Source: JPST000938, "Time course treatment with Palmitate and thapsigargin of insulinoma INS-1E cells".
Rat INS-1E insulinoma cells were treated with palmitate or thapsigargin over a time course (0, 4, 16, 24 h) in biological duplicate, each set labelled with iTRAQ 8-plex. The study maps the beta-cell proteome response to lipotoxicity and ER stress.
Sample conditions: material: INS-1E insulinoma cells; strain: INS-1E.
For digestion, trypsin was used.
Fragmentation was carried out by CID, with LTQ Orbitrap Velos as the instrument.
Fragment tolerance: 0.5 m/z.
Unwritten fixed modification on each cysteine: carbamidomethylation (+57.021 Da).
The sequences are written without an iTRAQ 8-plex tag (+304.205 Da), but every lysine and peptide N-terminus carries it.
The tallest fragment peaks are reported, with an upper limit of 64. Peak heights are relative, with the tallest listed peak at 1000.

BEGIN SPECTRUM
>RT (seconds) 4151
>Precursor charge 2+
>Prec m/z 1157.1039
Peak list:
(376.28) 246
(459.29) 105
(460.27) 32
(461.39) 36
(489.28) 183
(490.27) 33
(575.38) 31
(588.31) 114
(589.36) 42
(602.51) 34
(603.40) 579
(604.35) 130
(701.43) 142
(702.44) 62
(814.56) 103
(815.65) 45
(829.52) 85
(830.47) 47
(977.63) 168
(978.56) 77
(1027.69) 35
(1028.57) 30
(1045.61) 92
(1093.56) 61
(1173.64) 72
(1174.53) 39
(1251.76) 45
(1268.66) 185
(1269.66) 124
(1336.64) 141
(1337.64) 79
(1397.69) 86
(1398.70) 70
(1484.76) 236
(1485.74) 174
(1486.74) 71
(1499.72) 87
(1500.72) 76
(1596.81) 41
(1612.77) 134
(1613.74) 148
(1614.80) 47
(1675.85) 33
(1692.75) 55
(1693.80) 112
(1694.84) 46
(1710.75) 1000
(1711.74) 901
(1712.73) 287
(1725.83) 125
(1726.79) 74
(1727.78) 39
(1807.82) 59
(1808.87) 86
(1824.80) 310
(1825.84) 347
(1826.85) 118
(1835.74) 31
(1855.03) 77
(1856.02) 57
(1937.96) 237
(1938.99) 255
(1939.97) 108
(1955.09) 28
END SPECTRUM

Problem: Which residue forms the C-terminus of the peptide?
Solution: Arginine, i.e. R.

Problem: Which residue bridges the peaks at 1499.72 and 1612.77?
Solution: A difference of 113.05 is observed; it matches leucine or isoleucine (L/I), residue mass 113.08.

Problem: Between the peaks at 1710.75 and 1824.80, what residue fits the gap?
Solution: Gap: 114.05 | Match: asparagine (N) | Residue mass: 114.04

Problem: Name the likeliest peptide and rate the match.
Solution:
- ALNPESEQYYIIEVNAR: 99%

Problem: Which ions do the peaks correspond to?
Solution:
mz,ion
459.29,y(4)
588.31,y(5)
701.43,y(6)
814.56,y(7)
977.63,y(8)
1268.66,y(10)
1397.69,y(11)
1484.76,y(12)
1613.74,y(13)
1710.75,y(14)
1824.80,y(15)
1937.96,y(16)
376.28,b(1)
603.40,b(3)
829.52,b(5)
1045.61,b(7)
1173.64,b(8)
1336.64,b(9)
1499.72,b(10)
1612.77,b(11)
1725.83,b(12)
1855.03,b(13)
1251.76,y(10)-17
1596.81,y(13)-17
1692.75,y(14)-18
1693.80,y(14)-17
1807.82,y(15)-17
461.39,a(2)
575.38,a(3)
489.28,b(2) or y(8)(2+)
460.27,y(4) iso1
589.36,y(5) iso1
604.35,b(3) iso1
702.44,y(6) iso1
815.65,y(7) iso1
830.47,b(5) iso1
978.56,y(8) iso1
1174.53,b(8) iso1
1269.66,y(10) iso1
1337.64,b(9) iso1
1398.70,y(11) iso1
1485.74,y(12) iso1
1500.72,b(10) iso1
1614.80,y(13) iso1
1694.84,y(14)-17 iso1
1711.74,y(14) iso1
1726.79,b(12) iso1
1825.84,y(15) iso1
1856.02,b(13) iso1
1938.99,y(16) iso1

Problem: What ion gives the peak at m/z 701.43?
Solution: The ion y(6) gives the peak at m/z 701.43; it corresponds to the last 6 residues (IEVNAR), charge 1+.

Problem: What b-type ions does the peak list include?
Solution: b1, b3, b5, b7, b8, b9, b10, b11, b12 and b13.